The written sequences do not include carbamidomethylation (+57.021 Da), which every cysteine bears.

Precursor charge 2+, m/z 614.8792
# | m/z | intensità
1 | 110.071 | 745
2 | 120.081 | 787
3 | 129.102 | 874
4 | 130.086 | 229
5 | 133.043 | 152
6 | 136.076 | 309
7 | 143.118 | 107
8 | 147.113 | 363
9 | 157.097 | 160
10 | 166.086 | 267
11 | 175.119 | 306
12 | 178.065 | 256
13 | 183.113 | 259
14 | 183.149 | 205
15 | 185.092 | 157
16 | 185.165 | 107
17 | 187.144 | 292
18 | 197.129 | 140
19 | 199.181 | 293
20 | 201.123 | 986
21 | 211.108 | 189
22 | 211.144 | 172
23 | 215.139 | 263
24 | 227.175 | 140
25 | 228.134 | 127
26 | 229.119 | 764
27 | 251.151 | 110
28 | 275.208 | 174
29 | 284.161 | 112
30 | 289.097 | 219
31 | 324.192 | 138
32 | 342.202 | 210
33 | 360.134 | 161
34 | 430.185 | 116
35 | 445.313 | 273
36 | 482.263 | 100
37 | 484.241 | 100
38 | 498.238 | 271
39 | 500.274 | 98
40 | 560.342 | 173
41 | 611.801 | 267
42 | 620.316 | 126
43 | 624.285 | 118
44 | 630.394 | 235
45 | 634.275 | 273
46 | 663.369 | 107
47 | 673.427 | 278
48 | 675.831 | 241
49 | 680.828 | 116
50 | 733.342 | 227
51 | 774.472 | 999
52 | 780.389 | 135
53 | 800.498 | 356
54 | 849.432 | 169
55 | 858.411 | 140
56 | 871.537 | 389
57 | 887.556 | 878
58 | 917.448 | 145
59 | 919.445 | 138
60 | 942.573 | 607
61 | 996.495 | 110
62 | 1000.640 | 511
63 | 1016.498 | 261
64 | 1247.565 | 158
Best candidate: EVILTLDGLKK, 99%
PTMs: none
Chemical formula: C56H101N13O17
Share of listed intensity explained: 39%
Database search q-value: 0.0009
Residues whose order the peaks leave open: E1-V2, G8-L9
Marked peaks:
147.113: y1
275.208: y2
445.313: y4
560.342: y5
673.427: y6
774.472: y7
887.556: y8
1000.640: y9
229.119: b2
342.202: b3
129.102: y1-H2O
130.086: y1-NH3
211.108: b2-H2O
324.192: b3-H2O
201.123: a2
Likely also present: VGDPLIDSQHEELFSR/3 at m/z 614.64, with b2 157.097, y1 175.119, b5 482.263, y6 780.389, y7 917.448, y10 1247.565

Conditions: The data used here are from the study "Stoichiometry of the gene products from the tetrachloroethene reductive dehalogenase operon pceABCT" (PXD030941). The sample derives from Dehalobacter restrictus. The protease here was trypsin. Spectra were recorded on Orbitrap Exploris 480 using HCD fragmentation.